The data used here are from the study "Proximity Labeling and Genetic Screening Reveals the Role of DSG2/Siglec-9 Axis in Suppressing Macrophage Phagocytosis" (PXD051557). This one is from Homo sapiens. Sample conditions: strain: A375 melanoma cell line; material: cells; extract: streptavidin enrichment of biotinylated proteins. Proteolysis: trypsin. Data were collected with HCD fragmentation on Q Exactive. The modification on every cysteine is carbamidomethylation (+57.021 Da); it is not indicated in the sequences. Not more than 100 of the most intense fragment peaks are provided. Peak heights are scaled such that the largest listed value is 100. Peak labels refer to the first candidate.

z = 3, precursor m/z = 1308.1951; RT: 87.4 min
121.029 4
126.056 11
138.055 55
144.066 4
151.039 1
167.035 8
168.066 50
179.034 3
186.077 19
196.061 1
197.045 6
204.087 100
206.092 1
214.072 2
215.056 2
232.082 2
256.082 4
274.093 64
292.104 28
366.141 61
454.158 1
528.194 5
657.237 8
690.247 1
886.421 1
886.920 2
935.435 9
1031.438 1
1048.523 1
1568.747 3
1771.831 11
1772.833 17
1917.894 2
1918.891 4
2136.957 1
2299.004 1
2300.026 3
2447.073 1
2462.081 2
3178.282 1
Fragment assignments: nothing assigned
What it could be: unassigned
Observed mass: 3921.563 Da